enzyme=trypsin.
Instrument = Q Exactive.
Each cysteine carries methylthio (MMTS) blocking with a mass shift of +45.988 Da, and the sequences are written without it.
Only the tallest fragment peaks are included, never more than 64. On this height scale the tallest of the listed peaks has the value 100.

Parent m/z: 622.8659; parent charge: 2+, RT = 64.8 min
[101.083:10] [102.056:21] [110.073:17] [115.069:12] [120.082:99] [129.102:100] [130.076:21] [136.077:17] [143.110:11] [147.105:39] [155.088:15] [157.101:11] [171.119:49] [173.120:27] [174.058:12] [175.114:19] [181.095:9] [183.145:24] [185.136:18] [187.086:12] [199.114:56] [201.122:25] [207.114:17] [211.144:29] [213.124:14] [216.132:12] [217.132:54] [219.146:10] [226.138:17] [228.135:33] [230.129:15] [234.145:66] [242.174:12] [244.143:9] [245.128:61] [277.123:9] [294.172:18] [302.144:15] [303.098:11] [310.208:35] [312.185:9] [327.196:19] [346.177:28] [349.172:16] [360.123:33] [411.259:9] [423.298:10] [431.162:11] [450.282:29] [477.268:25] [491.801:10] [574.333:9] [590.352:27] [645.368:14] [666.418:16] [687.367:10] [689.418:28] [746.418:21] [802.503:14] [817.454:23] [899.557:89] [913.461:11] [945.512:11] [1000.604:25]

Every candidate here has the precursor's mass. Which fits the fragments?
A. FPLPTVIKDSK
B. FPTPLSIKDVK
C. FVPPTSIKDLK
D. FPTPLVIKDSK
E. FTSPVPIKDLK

D
Match counts for b and y ions: 7 for A, 7 for B, 0 for C, 11 for D and 0 for E.

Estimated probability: 0.99
Identified fragments: 129.102 y1-H2O | 120.082 F immonium | 899.557 y8 | 234.145 y2 | 245.128 b2 | 217.132 a2 | 450.282 y8(2+) | 346.177 b3 | 689.418 y6 | 590.352 y5 | 1000.604 y9 | 477.268 y4 | 666.418 int PLVIKD | 349.172 y3 | 802.503 y7 | 216.132 y2-H2O | 423.298 int PLVI | 491.801 y9-H2O(2+) | 411.259 int TPLV